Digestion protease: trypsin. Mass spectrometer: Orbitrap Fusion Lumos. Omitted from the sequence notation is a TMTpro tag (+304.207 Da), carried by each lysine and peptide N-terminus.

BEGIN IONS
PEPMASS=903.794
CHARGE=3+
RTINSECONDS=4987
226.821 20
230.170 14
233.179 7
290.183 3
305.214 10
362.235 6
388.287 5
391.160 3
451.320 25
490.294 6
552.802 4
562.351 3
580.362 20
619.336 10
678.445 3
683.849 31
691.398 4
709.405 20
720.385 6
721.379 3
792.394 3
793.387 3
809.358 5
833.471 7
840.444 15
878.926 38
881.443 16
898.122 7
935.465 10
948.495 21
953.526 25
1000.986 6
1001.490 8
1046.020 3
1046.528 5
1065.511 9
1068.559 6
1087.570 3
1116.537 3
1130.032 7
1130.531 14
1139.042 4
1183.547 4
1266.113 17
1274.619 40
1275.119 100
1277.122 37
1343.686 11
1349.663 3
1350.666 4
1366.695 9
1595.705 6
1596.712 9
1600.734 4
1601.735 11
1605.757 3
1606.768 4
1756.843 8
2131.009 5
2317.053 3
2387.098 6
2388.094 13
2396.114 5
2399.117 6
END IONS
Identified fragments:
451.320 y1 +K
580.362 y2 +E
709.405 y3 +E
840.444 y4 +M
953.526 y5 +L
1068.559 y6 +D
1343.686 y8 +FQ
881.443 y11^2+ +RFD
1046.020 y14^2+ +TLD
362.235 b1 +G
490.294 b2 +Q
619.336 b3 +E
720.385 b4 +T
833.471 b5 +L
948.495 b6 +D
552.802 b7^2+ +R
1366.695 b9 +FD
683.849 b9^2+
1756.843 b12 +FQD
878.926 b12^2+
935.465 b13^2+ +L
1000.986 b14^2+ +M
1065.511 b15^2+ +E
1130.032 b16^2+ +E
562.351 y2-H2O
691.398 y3-H2O
1087.570 b7-NH3
1349.663 b9-NH3
898.122 precursor-NH3^3+
391.160 DFQ internal
305.214 whole tag
1001.490 b14^2+ isotope
1046.528 y14^2+ isotope
1130.531 b16^2+ isotope
1350.666 b9-NH3 isotope
Best candidate: GQETLDRFDFQDLMEEK [confident, 99%]
PTMs: only the fixed ones
Intensity explained: 53%
Backbone bonds with an ion: 14 of 16
Order not fixed by the main ion series: F8-D9, F10-Q11